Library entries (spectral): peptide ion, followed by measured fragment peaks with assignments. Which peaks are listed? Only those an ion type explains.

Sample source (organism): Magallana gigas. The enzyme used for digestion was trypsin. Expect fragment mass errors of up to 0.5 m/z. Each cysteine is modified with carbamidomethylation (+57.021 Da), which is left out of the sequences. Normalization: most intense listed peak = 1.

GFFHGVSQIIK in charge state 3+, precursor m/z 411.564
<pre>
120.1 / 0.022 "imm F",
177.1 / 0.115 "a2",
205.1 / 0.055 "b2",
323.3 / 0.031 "b6(2+)",
514.9 / 1.000 "y9(2+)"
</pre>
Confidence in the match: very high, 99%

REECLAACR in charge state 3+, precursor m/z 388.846
<pre>
175.3 / 0.214 "y1",
239.3 / 0.274 "y4(2+)",
344.8 / 0.659 "b5(2+)",
406.4 / 0.840 "y3",
415.7 / 0.119 "b7(2+)",
477.3 / 1.000 "y4",
575.3 / 0.417 "b4",
688.4 / 0.315 "b5"
</pre>
Confidence in the match: very high, 99%

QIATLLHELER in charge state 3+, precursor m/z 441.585
<pre>
342.4 / 0.060 "y5(2+)",
361.4 / 0.022 "y9(3+)",
380.3 / 0.036 "b7-18(2+)",
397.3 / 0.054 "b4-17",
398.7 / 0.061 "y6(2+)",
435.7 / 1.000 "p-18(3+)",
444.9 / 0.022 "b8-18(2+)",
455.4 / 0.213 "y7(2+)",
505.9 / 0.088 "y8(2+)",
541.4 / 0.193 "y9(2+)",
546.1 / 0.050 "y4",
547.2 / 0.017 "y4 iso1",
565.9 / 0.027 "b10-18(2+)",
622.4 / 0.028 "b6-18",
623.4 / 0.012 "b6-18 iso1"
</pre>
Confidence in the match: very high, 99%

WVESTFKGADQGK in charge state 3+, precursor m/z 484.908
<pre>
258.2 / 0.119 "a2",
286.3 / 0.065 "b2",
332.3 / 0.063 "y3",
447.3 / 0.023 "y4",
475.9 / 0.488 "y9(2+)",
479.4 / 0.206 "p-18(3+)",
519.9 / 0.191 "y10(2+)",
575.4 / 0.327 "y6",
576.3 / 0.074 "y6 iso1",
584.5 / 1.000 "y11(2+)",
634.1 / 0.394 "y12(2+)"
</pre>
Confidence in the match: very high, 99%

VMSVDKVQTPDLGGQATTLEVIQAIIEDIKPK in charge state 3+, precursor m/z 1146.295
<pre>
485.4 / 0.276 "y4",
600.5 / 0.246 "y5",
729.5 / 0.277 "y6",
741.5 / 0.501 "b7-18",
759.5 / 0.363 "b7",
842.5 / 0.492 "y7",
887.4 / 0.309 "b8",
941.8 / 0.225 "y17(2+)",
955.5 / 0.860 "y8",
988.5 / 0.684 "b9",
989.4 / 0.350 "b9 iso1",
1026.7 / 0.667 "y9",
1027.7 / 0.433 "y9 iso1",
1034.3 / 0.214 "y19(2+)",
1067.5 / 0.233 "b10-18",
1119.3 / 0.821 "y21(2+)",
1133.2 / 0.230 "b22-18(2+)",
1225.0 / 1.000 "y23(2+)",
1232.7 / 0.294 "b24-18(2+)",
1275.9 / 0.757 "y24(2+)",
1289.3 / 0.214 "b25-18(2+)",
1339.8 / 0.469 "y25(2+)",
1354.8 / 0.239 "b26(2+)",
1366.8 / 0.446 "y12",
1367.8 / 0.459 "y12 iso1",
1453.5 / 0.289 "y27(2+)",
1477.1 / 0.222 "b28(2+)",
1477.8 / 0.253 "y13-18",
1495.9 / 0.689 "y13",
1496.8 / 0.329 "y13 iso1",
1511.1 / 0.219 "y28(2+)",
1533.5 / 0.344 "b29(2+)",
1710.0 / 0.259 "y15"
</pre>
Confidence in the match: very high, 99%

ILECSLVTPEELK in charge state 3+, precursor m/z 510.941
<pre>
199.1 / 0.091 "a2",
227.1 / 0.122 "b2",
308.2 / 0.191 "y5(2+)",
349.8 / 0.094 "b6-18(2+) or y6-18(2+)",
358.8 / 0.427 "y6(2+) or b6(2+)",
408.3 / 0.478 "y7(2+) or b7(2+)",
458.9 / 0.613 "b8(2+)",
585.2 / 0.086 "b5-18",
588.3 / 0.045 "y10(2+)",
603.3 / 0.074 "b5",
615.3 / 0.567 "y5",
616.3 / 0.083 "y5 iso1",
627.5 / 0.122 "b11-18(2+)",
643.9 / 0.528 "y11-18(2+)",
652.9 / 0.073 "y11(2+)",
709.6 / 0.063 "y12(2+)",
716.4 / 1.000 "y6 or b6",
815.4 / 0.489 "y7 or b7",
916.5 / 0.053 "b8"
</pre>
Confidence in the match: very high, 99%